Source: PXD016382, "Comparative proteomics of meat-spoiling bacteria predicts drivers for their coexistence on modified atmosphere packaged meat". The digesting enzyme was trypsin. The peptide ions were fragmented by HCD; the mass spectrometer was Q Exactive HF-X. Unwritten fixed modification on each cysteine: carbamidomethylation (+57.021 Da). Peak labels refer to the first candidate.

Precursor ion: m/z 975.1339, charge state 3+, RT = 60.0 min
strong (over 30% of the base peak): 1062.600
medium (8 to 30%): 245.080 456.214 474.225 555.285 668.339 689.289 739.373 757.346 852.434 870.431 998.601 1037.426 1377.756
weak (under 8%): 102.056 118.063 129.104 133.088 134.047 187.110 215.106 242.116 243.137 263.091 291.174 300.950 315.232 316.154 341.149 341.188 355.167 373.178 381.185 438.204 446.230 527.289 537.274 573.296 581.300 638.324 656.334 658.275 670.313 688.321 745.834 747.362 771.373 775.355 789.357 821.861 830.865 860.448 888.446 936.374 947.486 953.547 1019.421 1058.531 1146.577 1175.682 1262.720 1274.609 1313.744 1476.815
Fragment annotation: y1 +D = 134.047; y2 +E = 263.091; y6 = 747.362; y7 +I = 860.448; y8 +S = 947.486; y10 +AQ = 1146.577; b8 = 936.374; b9 +T = 1037.426; b12 2+ +PDQ = 689.289; b13 2+ +L = 745.834; b14 2+ +S = 789.357; b23 2+ = 1274.609; y2-H2O = 245.080; b9-H2O = 1019.421; b15-H2O 2+ = 830.865; imm(E) = 102.056
Candidate peptides:
1. FGNHMADYTPDQLSTVAQSIKNELED [very likely]
Mods: none
Formula: C125H191N33O46S
Calculated monoisotopic mass: 2922.3342 Da
Explained intensity: 19%
Bonds covered: 12 of 25
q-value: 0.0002
Neutral mass: 2922.380 Da
Residues the ladder does not order: F1-Y8, P10-Q12, T15-V16, A17-Q18, K21-E23
Probably mixed in: DVTGTVDSIPLIASSIM[Oxidation]SK, 2+, precursor 975.52. Ions: b2 = 215.106; b3 = 316.154; b4 = 373.178; y3 = 381.185; b5 = 474.225; b6 = 573.296; y5 = 581.300; y6 = 668.339; b7 = 688.321; y7 = 739.373; b8 = 775.355; b9 = 888.446; y10 = 1062.600; y11 = 1175.682; y12 = 1262.720; y13 = 1377.756; y14 = 1476.815